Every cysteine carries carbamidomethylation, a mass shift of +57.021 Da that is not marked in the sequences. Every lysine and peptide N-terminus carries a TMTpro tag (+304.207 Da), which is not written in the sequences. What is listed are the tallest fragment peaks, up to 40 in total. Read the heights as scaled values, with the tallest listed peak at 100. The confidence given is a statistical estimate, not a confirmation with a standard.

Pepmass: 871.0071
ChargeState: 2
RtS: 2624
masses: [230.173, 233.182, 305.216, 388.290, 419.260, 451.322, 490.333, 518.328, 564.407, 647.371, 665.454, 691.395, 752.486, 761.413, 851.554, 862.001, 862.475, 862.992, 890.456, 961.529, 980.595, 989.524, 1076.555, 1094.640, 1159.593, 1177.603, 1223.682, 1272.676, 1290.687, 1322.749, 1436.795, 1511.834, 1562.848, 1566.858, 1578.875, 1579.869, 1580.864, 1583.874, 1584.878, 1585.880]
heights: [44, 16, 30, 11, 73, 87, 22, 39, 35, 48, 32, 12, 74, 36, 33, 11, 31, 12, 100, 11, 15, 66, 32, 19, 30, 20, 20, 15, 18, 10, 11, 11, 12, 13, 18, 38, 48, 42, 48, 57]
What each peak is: 890.46 = b5, 451.32 = y1, 752.49 = y4, 419.26 = b1, 989.52 = b6, 647.37 = b3, 518.33 = b2, 761.41 = b4, 564.41 = y2, 851.55 = y5, 1076.56 = b7, 665.45 = y3, 305.22 = cleaved tag, 1159.59 = b8-H2O, 490.33 = a2, 1223.68 = y8, 1177.60 = b8, 1094.64 = y7, 1290.69 = b9, 1272.68 = b9-H2O, 980.60 = y6, 961.53 = a6, 862.00 = prec-H2O++, 1322.75 = y9
Top candidate: NVENEVSTLK 99%
Mods: only the fixed ones | Chemical formula: C63[13C]14H131N15[15N]4O25 | Monoisotopic mass: 1739.9915 Da | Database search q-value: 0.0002 | Source protein: Rho-associated protein kinase 1 (ROCK1, Q13464) | Residues: 511-520 | Measured neutral mass: 1740.000 Da | Order taken from the database: none

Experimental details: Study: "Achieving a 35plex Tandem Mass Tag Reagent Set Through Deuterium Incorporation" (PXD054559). Sample from Homo sapiens. Sample conditions: material: cells. Protein digestion was performed with trypsin. Ions fragmented via HCD.